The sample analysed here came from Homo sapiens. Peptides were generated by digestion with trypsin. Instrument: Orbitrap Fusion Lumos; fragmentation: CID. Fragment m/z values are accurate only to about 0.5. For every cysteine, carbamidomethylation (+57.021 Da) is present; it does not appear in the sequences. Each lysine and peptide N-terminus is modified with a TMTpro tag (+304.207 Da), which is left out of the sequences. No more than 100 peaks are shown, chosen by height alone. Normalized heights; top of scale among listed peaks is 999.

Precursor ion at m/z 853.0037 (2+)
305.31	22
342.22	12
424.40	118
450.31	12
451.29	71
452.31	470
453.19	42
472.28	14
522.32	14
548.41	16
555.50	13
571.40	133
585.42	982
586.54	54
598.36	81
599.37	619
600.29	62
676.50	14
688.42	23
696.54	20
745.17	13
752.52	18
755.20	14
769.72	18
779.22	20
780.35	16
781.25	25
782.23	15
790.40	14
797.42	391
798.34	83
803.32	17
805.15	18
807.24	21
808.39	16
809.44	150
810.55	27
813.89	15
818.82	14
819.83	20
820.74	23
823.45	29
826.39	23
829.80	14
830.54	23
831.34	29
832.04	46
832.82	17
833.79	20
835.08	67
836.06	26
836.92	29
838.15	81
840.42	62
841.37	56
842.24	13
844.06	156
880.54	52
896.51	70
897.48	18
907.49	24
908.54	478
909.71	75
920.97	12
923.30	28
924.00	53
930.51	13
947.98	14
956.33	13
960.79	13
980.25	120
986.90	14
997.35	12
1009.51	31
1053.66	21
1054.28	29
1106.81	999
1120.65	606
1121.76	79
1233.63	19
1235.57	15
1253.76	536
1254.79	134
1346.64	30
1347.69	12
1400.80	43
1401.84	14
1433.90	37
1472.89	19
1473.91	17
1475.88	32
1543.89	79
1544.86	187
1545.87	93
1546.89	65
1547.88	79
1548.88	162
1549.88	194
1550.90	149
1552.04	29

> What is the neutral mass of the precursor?
From (m/z − 1.00728) × 2 we get 1703.993 Da.

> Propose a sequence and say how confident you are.
#1 FFPLVPDLLSPR - 99%

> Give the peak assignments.
a1 424.40; b1 452.31; b1+i 453.19; y4 472.28; a2 571.40; y5 585.42; y5+i 586.54; b2 599.37; b2+i 600.29; b3 696.54; y7 797.42; y7+i 798.34; b4 809.44; b4+i 810.55; p-H2O^2 844.06; a5 880.54; y8 896.51; y8+i 897.48; b5 908.54; b5+i 909.71; y10 1106.81; b7 1120.65; b7+i 1121.76; y11 1253.76; y11+i 1254.79; b10 1433.90

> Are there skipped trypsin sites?
No.

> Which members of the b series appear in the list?
b1, b2, b3, b4, b5, b7 and b10.

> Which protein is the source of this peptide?
Methyltransferase HEMK2 (HEMK2, Q9Y5N5), residues 155 to 166.